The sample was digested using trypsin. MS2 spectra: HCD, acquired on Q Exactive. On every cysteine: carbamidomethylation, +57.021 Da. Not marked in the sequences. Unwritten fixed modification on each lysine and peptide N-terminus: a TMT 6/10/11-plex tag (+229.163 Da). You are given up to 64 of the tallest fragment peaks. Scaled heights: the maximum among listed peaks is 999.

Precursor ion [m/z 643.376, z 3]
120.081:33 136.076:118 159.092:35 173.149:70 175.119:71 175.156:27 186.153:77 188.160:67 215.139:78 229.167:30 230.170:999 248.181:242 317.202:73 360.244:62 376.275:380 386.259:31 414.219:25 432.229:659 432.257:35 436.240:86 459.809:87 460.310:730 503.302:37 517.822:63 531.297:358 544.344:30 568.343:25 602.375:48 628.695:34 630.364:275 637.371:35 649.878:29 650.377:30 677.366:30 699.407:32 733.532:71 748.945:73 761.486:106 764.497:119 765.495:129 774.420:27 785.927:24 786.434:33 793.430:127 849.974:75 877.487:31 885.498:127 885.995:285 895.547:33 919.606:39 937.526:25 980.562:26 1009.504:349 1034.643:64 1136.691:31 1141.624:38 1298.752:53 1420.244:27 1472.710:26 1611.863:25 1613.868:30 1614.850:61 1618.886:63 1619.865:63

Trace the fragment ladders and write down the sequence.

For precursor m/z 643.376 and charge 3+: neutral mass 1927.106 Da.

y series, reading in from the C-terminus, initial value water plus a proton (19.018):
y1 376.275: +357.257 = K(+229.16)
y2 733.532: +357.257 = K(+229.16)
y3 919.606: +186.074 = W
y4 1034.643: +115.037 = D
y6 1298.752: +264.109 = perhaps T + Y (order unknown)
Last y ion to whole peptide (MH+): 629.36 = residues left unassigned

b ladder from the N-terminus, baseline proton = 1.007:
b1 317.202: +316.195 = S with the terminal +229.16
b2 432.229: +115.027 = D
b3 531.297: +99.068 = V
b4 630.364: +99.067 = V
b5 793.430: +163.066 = Y
b7 1009.504: +216.074 = perhaps D + T, or E + S (order unknown)
Interval from the last b ion to the full peptide (MH+ less H2O): 900.60 = residues left unassigned

Between the cleavages of b 793.430 and y 1034.643, by the precursor mass: 101.05 = T

Answer: the peptide is SDVVYTDWKK, with calculated mass 1927.102 Da.

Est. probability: 0.99
Labelled peaks:
- imm. Y, 136.076
- imm. W, 159.092
- tag ion, 230.170
- b_1, 317.202
- y_1, 376.275
- b_2-H2O, 414.219
- b_2, 432.229
- y_3 2+, 460.310
- a_3, 503.302
- y_4 2+, 517.822
- b_3, 531.297
- int. WK, 544.344
- y_5 2+, 568.343
- b_4, 630.364
- parent-H2O 3+, 637.371
- y_6 2+, 649.878
- y_6 2+ isotope, 650.377
- y_7 2+, 699.407
- y_2, 733.532
- y_8 2+, 748.945
- b_5, 793.430
- y_3, 919.606
- b_7, 1009.504
- y_4, 1034.643
- y_6, 1298.752